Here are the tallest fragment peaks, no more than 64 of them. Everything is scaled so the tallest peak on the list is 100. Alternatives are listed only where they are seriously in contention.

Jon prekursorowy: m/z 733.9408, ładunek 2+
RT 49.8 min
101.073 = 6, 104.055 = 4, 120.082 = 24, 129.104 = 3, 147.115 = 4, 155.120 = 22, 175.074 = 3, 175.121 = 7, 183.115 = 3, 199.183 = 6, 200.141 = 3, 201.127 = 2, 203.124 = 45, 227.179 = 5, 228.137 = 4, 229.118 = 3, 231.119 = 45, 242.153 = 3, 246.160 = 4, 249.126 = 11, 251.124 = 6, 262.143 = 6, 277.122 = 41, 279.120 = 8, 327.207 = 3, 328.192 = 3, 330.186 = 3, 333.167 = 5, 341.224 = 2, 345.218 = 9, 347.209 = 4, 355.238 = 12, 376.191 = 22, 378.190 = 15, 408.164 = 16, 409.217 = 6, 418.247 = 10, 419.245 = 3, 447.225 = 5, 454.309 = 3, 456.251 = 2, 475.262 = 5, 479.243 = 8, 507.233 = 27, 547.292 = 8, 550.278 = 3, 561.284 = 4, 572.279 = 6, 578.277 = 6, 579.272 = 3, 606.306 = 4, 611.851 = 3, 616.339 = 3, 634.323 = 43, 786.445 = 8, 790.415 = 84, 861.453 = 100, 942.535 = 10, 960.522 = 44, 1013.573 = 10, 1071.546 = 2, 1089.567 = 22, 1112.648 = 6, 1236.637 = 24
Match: ILQVAGVGLAAEPTK (prob. 90%)
Modified residues: none | Formula: C66H115N17O20 | Bond coverage: 8 of 14 | Measured neutral mass: 1465.867 Da | Order not fixed by the main ion series: G6-V7, G8-L9, A10-E12, P13-T14
Peak assignments: {"355.238": "b3", "942.535": "y10", "1013.573": "y11", "345.218": "y3", "786.445": "y8", "101.073": "Q immonium", "199.183": "a2", "1112.648": "y12", "227.179": "b2", "147.115": "y1", "129.104": "y1-H2O", "611.851": "y13-H2O++", "616.339": "y6", "328.192": "y3-NH3", "454.309": "b4", "327.207": "y3-H2O", "456.251": "y4-H2O"}

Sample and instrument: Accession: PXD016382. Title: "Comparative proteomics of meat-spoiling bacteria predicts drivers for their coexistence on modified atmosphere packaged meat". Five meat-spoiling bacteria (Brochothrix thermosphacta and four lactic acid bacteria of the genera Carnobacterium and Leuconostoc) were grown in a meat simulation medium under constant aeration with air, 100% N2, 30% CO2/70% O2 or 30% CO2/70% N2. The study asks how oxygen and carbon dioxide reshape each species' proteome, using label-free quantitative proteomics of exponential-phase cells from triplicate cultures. The sample: material: bacterial cells; medium: meat simulation medium; time: exponential growth phase. The sample was digested using trypsin. Peptides were fragmented with HCD and the spectra were recorded on Q Exactive HF-X.